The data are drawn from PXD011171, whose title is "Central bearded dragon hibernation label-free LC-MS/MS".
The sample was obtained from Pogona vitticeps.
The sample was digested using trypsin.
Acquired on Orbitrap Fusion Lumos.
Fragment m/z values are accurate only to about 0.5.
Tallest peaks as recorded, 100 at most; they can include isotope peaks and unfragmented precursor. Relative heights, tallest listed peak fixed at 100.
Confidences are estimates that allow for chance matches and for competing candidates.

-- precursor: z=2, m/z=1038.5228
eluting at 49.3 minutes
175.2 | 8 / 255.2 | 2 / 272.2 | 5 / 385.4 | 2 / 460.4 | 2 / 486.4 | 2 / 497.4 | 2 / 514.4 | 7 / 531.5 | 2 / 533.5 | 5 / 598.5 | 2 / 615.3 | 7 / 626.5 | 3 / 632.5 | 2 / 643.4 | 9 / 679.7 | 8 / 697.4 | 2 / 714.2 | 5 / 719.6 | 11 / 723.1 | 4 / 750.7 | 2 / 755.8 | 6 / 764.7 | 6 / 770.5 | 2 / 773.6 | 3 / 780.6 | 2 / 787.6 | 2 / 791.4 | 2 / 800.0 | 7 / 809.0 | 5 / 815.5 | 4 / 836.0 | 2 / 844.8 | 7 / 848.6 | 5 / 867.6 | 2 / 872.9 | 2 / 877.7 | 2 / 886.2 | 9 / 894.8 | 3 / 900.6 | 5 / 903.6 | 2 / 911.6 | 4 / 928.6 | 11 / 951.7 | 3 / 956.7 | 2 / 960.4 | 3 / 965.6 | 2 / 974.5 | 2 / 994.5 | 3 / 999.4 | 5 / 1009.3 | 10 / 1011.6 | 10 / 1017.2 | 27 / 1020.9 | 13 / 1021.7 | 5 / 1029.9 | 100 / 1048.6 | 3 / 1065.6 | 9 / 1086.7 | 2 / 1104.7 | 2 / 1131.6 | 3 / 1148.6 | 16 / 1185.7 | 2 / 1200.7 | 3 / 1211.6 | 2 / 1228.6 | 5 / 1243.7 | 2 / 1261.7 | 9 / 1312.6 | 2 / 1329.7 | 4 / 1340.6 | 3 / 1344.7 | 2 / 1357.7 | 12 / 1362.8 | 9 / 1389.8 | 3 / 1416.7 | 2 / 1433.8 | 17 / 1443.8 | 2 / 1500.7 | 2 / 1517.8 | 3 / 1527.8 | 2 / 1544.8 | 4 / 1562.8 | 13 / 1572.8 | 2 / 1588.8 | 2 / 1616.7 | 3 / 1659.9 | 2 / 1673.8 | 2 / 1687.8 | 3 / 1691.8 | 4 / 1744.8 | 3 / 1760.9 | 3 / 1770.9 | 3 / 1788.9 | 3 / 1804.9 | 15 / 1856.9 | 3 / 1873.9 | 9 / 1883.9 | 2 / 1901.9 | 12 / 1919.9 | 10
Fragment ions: y1 +R = 175.2 | y4 +ATL = 460.4 | y5 +A = 531.5 | y7 +ST = 719.6 | y8 +E = 848.6 | y9 +Y = 1011.6 | y10 +H = 1148.6 | y11 +L = 1261.7 | y12 +T = 1362.8 | y13 +A = 1433.8 | y14 +E = 1562.8 | y15 +E = 1691.8 | y16 +L = 1804.9 | y17 +D = 1919.9 | y17^2+ = 960.4 | b2 +RD = 272.2 | b5 +LEE = 643.4 | b7 +AT = 815.5 | b8 +L = 928.6 | b9 +H = 1065.6 | b10 +Y = 1228.6 | b11 +E = 1357.7 | b11^2+ = 679.7 | b14 +STA = 1616.7 | b15 +A = 1687.8 | b16 +T = 1788.9 | b17 +L = 1901.9 | y9-NH3 = 994.5 | y10-NH3 = 1131.6 | y11-H2O = 1243.7 | y12-H2O = 1344.7 | y14-H2O = 1544.8 | y15-H2O = 1673.8 | b5-NH3 = 626.5 | b6-NH3 = 697.4 | b9-NH3 = 1048.6 | b10-NH3 = 1211.6 | b11-NH3 = 1340.6 | b13-H2O = 1527.8 | b16-H2O = 1770.9 | b17-H2O = 1883.9 | a4 = 486.4 | a8 = 900.6 | a10 = 1200.7 | a11 = 1329.7 | a13 = 1517.8 | a14 = 1588.8 | a15 = 1659.9 | a16 = 1760.9 | a17 = 1873.9 | precursor-H2O^2+ = 1029.9
Putative peptide: RDLEEATLHYESTAATLR
Certainty: very high, 99%
PTMs: none
Chemical formula: C88H142N26O32
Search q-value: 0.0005
Taxon: Pogona vitticeps
Order not fixed by the main ion series: S12-T13